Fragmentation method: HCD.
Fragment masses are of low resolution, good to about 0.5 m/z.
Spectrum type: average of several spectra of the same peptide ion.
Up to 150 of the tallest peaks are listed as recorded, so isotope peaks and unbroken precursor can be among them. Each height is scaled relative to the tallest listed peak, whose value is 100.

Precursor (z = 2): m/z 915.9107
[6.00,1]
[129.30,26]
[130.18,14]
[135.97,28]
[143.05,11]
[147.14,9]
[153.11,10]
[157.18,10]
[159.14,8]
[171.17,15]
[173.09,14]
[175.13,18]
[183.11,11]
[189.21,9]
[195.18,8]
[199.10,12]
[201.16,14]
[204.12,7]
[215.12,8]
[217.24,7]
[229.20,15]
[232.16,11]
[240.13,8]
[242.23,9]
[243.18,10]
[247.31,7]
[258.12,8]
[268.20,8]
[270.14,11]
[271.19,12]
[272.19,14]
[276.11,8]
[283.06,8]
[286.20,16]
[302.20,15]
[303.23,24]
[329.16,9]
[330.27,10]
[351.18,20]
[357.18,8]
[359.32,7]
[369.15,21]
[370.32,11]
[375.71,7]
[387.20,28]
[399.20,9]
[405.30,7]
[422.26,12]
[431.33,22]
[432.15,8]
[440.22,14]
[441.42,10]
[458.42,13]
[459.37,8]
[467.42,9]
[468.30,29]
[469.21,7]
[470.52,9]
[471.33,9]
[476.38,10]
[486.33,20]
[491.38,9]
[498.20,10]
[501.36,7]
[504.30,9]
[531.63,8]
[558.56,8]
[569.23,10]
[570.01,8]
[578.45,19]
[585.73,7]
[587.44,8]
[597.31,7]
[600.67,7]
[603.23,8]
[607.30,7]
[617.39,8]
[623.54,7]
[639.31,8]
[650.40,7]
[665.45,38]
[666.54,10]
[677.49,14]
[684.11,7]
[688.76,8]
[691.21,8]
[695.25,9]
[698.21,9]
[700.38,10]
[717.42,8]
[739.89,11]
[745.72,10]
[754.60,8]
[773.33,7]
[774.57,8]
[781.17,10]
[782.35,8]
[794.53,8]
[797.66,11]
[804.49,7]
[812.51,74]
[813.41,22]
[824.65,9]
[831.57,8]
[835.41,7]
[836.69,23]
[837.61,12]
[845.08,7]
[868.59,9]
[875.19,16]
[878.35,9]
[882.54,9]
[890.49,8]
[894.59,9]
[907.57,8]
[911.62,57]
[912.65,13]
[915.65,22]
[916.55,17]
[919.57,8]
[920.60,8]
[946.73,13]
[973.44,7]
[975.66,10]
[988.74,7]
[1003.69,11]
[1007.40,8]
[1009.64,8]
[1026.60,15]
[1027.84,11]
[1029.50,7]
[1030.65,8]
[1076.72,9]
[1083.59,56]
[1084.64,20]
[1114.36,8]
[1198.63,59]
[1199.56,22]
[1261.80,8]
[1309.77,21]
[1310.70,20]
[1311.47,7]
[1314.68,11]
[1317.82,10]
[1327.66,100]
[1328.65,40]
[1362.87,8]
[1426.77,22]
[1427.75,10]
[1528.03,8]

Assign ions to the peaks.
157.18 = y1-H2O, 175.13 = y1, 189.21 = a2, 199.10 = b2-H2O, 215.12 = y2-NH3, 217.24 = b2, 232.16 = y2, 276.11 = a3, 286.20 = b3-H2O or y3-NH3, 303.23 = y3, 387.20 = b4-H2O, 405.30 = b4, 431.33 = y4, 432.15 = y4 iso1, 476.38 = a5, 486.33 = b5-H2O, 504.30 = b5, 578.45 = y5, 665.45 = y6, 666.54 = y6 iso1, 794.53 = y7-H2O, 812.51 = y7, 813.41 = y7 iso1, 894.59 = y8-NH3, 911.62 = y8, 912.65 = y8 iso1, 1009.64 = y9-NH3, 1026.60 = y9, 1083.59 = y10, 1084.64 = y10 iso1, 1198.63 = y11, 1199.56 = y11 iso1, 1327.66 = y12, 1328.65 = y12 iso1, 1426.77 = y13, 1427.75 = y13 iso1

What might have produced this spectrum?
ESSTVEDGDVFSFQAGR (high)

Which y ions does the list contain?
y1, y2, y3, y4, y5, y6, y7, y8, y9, y10, y11, y12 and y13.